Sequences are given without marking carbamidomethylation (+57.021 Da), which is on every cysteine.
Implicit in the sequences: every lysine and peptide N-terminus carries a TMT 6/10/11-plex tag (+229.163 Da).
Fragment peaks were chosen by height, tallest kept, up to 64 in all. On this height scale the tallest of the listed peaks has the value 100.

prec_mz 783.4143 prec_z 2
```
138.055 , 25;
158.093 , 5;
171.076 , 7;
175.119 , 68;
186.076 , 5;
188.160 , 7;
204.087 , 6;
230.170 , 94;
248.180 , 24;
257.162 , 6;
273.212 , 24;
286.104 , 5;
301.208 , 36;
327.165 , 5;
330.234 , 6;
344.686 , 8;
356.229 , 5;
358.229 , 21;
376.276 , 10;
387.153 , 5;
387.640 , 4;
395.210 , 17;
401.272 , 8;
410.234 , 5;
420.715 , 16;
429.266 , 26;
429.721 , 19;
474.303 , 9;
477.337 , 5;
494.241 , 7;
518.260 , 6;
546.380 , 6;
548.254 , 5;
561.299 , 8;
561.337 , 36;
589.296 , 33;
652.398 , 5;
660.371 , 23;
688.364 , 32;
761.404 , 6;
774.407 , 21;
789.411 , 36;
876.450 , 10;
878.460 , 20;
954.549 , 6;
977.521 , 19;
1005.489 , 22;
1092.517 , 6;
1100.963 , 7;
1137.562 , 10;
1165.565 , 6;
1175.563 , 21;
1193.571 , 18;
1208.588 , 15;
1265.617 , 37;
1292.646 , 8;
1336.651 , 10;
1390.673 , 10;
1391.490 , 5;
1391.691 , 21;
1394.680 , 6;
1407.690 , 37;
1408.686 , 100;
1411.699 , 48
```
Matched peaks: {"y1-NH3": 158.09, "y1": 175.12, "tag ion": 230.17, "y2-NH3": 257.16, "a1": 273.21, "b1": 301.21, "a2": 330.23, "y3-NH3": 356.23, "b2": 358.23, "a3": 401.27, "b3": 429.27, "y4": 474.30, "a4": 561.30, "y5": 561.34, "b4": 589.30, "a5": 660.37, "b5": 688.36, "precursor-H2O++": 774.41, "b6": 789.41, "b7": 876.45, "y8": 878.46, "y9": 977.52, "b8": 1005.49, "b9": 1092.52, "y10": 1137.56, "b10-H2O": 1175.56, "b10": 1193.57, "y11": 1208.59, "y12": 1265.62, "b11": 1292.65, "b12": 1391.69}
First choice: AGACVTSESTVVR, 99%
Modified residues: only the fixed ones | Monoisotopic mass: 1564.8082 Da | Precursor mass error: +3.7 ppm | Bond coverage: 12 of 12 | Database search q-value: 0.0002 | Source protein: Protein adenylyltransferase SelO, mitochondrial (SELENOO, Q9BVL4) | Position in protein: 216-228 | Species: Homo sapiens | Neutral mass: 1564.814 Da | Order not fixed by the main ion series: none

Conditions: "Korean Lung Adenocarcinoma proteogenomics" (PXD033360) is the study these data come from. Sample: Homo sapiens. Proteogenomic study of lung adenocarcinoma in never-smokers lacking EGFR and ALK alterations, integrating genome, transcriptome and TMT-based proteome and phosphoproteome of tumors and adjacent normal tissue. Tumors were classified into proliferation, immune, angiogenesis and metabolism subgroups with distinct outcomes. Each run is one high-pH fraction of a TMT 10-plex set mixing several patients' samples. Experimental condition: material: lung tissue; clinical group: never-smoker lung adenocarcinoma without EGFR or ALK alteration; extract: tryptic peptides, high-pH reversed-phase fraction, global proteome; fraction: 1. The protease used was trypsin. Mass spectrometer Q Exactive, fragmentation HCD.